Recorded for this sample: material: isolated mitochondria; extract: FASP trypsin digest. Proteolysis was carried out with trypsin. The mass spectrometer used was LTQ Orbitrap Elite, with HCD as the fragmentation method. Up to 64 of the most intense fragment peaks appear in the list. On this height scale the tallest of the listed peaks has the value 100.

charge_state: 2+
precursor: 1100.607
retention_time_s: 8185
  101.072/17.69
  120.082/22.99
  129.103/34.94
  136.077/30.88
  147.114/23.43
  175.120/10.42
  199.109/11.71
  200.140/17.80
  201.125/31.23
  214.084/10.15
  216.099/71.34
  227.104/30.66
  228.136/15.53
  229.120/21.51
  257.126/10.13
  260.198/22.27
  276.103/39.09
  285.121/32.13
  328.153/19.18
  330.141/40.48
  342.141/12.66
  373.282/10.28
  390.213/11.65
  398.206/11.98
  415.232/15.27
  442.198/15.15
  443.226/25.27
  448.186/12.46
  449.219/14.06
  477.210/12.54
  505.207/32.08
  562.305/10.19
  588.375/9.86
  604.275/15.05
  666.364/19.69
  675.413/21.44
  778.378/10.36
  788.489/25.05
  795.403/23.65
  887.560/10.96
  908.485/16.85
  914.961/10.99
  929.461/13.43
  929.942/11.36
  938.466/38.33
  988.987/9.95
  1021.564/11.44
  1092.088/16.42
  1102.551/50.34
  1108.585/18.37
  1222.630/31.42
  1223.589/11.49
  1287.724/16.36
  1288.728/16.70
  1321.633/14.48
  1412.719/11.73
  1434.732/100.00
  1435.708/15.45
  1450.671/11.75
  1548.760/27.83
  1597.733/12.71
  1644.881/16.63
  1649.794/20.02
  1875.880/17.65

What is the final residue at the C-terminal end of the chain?
K = lysine.

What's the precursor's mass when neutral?
It comes to 2199.199 Da, via (m/z − 1.00728) × 2.

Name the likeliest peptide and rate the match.
SQNLLNDKWDVVLSNTLIK 0.99

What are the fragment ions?
y1 at 147.114, y2 at 260.198, y3 at 373.282, y5 at 588.375, y6 at 675.413, y7 at 788.489, y8 at 887.560, y11 at 1287.724, y14 at 1644.881, b2 at 216.099, b3 at 330.141, b4 at 443.226, b12 at 1412.719, y1-H2O at 129.103, a4 at 415.232, precursor-NH3++ at 1092.088, immonium Q at 101.072, y11 iso1 at 1288.728

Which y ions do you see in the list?
y1, y2, y3, y5, y6, y7, y8, y11 and y14.

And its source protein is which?
MICOS complex subunit MIC10 (CAALFM_C404970CA, A0A1D8PM81), residues 16 to 34.

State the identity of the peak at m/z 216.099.
m/z 216.099: b2, the first 2 residues (SQ), charge 1+.